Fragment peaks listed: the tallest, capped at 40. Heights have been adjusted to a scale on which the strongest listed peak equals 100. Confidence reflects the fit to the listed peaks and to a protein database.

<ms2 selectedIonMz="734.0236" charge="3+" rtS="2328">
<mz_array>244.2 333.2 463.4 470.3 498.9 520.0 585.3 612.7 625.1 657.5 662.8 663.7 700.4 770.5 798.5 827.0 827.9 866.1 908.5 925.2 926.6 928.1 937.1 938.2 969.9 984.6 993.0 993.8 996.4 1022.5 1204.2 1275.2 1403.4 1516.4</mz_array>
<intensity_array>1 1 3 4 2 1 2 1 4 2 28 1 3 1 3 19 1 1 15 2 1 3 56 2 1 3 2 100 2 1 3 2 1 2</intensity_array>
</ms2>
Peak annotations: 470.3 = y(4) | 463.4 = y(8)^2 | 996.4 = y(9) | 498.9 = y(9)^2 | 798.5 = y(13)^2 | 827.0 = y(14)^2 | 908.5 = y(15)^2 | 937.1 = y(16)^2 | 625.1 = y(16)^3 | 993.8 = y(17)^2 | 662.8 = y(17)^3 | 700.4 = y(18)^3 | 1204.2 = b(10)
What it could be: {"TLLGYGYH[Carbamidomethyl]LEAPDQDHASR": "65%", "TLLGYGYHLE[Carbamidomethyl]APDQDHASR": "10%"}
The fragments leave the site open.
Observed mass: 2199.049 Da

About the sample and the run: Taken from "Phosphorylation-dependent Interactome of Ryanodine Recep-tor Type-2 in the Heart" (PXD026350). The sample analysed here came from Mus musculus. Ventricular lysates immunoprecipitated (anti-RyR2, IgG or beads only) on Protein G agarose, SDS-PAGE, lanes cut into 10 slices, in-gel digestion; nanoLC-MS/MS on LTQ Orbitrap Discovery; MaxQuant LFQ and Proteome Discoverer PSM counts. Protease: trypsin. The spectra come from LTQ Orbitrap Discovery, and fragmentation was by CID. Fragments were measured at unit resolution, so match them within 0.5 m/z.